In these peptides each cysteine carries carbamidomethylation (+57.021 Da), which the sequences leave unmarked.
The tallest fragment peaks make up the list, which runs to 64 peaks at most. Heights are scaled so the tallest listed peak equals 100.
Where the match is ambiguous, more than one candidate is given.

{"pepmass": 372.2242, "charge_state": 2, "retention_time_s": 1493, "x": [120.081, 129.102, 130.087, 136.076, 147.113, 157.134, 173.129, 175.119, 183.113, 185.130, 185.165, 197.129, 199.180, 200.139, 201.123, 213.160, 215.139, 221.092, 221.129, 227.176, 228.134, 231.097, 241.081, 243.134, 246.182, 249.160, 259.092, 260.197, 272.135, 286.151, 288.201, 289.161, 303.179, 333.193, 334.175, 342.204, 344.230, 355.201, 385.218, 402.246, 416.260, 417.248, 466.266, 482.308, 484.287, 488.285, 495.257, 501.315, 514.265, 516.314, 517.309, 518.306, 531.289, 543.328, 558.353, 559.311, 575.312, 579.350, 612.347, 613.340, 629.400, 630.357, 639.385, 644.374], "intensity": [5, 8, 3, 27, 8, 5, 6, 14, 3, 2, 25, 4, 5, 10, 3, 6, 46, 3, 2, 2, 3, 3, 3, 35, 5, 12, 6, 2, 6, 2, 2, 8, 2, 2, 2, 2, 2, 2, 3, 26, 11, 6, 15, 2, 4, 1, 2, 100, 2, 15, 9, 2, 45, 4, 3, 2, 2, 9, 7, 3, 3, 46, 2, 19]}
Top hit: LEVLNR
ID confidence: very high, 99%
Elemental formula: C32H58N10O10; Precursor mass error: +0.1 ppm; Matched intensity: 54%; Precursor neutral mass: 742.434 Da; Order not fixed by the main ion series: none
Peak assignments:
175.12	y1+
289.16	y2+
402.25	y3+
501.32	y4+
630.36	y5+
243.13	b2+
342.20	b3+
272.14	y2-NH3+
385.22	y3-NH3+
484.29	y4-NH3+
612.35	y5-H2O+
215.14	a2+
185.17	internal VL-CO
200.14	internal LN-CO
213.16	internal VL
228.13	internal LN

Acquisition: Sample details: run type: standard. The fragmentation method was HCD. No biological sample was used; the peptides were synthesised.